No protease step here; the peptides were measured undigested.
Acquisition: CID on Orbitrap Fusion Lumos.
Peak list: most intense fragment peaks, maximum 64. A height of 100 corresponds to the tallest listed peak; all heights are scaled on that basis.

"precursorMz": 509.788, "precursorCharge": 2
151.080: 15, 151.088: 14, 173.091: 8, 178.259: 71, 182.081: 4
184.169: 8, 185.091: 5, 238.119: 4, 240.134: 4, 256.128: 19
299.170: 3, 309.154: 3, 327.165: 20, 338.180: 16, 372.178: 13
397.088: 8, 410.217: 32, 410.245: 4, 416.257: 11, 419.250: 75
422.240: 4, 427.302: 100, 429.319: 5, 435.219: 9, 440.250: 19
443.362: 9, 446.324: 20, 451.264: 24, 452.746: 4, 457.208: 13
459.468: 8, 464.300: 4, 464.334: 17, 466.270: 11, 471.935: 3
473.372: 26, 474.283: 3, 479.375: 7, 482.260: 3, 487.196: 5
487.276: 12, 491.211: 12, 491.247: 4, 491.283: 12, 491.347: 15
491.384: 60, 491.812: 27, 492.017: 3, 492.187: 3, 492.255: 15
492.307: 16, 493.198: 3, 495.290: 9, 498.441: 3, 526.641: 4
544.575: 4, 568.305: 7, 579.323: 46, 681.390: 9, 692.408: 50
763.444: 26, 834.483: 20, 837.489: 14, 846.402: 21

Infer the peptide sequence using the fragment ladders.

The neutral mass of the precursor (m/z 509.788, 2+) is 1017.561 Da.

With water plus a proton (19.018) as the starting point, the y ladder from the C-terminus reads:
y1 182.081: +163.063 = Y
y2 338.180: +156.099 = R
y3 451.264: +113.084 = L/I
y4 579.323: +128.059 = Q
y5 692.408: +113.085 = L/I
y6 763.444: +71.036 = A
y7 834.483: +71.039 = A
What remains between the final y ion and the whole peptide (MH+)? 184.09 = a gap, perhaps P + S

Reading from the N-terminal end, the b series starts at a proton (1.007):
b2 185.091: +184.084 = a gap, perhaps P + S
b3 256.128: +71.037 = A
b4 327.165: +71.037 = A
b5 440.250: +113.085 = L/I
b6 568.305: +128.055 = Q
b7 681.390: +113.085 = L/I
b8 837.489: +156.099 = R
From the end of the b ladder to the whole peptide (MH+, less water): 163.07 = Y

The steps fix [184.084 Da]AALQLRY, where a mass stands for residues that they leave open. L is written for L/I.

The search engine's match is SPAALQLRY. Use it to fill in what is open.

184.084 Da is SP, whose residues add up to 184.085.
The whole peptide comes to 1017.561 Da, against 1017.561 measured.

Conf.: 0.99
Fragment matches: 182.08 y1, 338.18 y2, 451.26 y3, 579.32 y4, 692.41 y5, 763.44 y6, 834.48 y7, 466.27 y8^2+, 185.09 b2, 256.13 b3, 327.17 b4, 440.25 b5, 568.31 b6, 681.39 b7, 837.49 b8, 419.25 b8^2+, 238.12 b3-H2O, 309.15 b4-H2O, 422.24 b5-H2O, 410.25 b8-H2O^2+, 299.17 a4, 240.13 int PAA